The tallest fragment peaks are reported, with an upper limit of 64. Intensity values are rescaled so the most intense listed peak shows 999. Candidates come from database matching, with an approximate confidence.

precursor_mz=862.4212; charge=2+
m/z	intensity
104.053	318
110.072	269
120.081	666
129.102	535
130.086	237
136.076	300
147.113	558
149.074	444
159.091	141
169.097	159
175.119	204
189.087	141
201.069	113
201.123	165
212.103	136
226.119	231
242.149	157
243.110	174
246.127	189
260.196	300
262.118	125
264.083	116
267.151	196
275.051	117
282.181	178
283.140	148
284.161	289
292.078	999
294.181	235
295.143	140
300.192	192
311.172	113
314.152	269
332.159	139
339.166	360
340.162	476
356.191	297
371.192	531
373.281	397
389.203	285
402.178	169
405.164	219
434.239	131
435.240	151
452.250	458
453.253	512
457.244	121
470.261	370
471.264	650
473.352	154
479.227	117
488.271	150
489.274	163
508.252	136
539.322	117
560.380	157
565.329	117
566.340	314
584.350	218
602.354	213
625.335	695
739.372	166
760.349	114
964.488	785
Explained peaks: 147.113 y(1) +K | 294.181 y(2) +F | 457.244 y(3) +Y | 625.335 y(5) +PA | 739.372 y(6) +N | 964.488 y(8) +PQ | 292.078 b(2) +MC(cam) | 405.164 b(3) +I | 760.349 b(6) +QNL | 129.102 y(1)-H2O | 130.086 y(1)-NH3 | 264.083 a(2) | 283.140 int(NPA) | 332.159 int(PAY) | 340.162 int(PQN) | 356.191 int(IQN) | 402.178 int(C(cam)IQ) | 479.227 int(PAYF) | 508.252 int(PQNPA) | 104.053 imm. M | 120.081 imm. F | 136.076 imm. Y
First choice: MC(cam)IQNLPQNPAYFK (99%)
Modifications: carbamidomethylation on C2; Precursor error: +3.3 ppm; Cleavages seen: 8 of 13; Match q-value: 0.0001; Protein's organism: Neurospora crassa; Order taken from the database: M1-C2, Q4-L6, P7-Q8, P10-A11

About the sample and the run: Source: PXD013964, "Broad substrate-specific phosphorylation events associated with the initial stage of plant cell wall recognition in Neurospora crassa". Taxon: Neurospora crassa. Proteins were subjected to digestion with trypsin. The instrument was Q Exactive.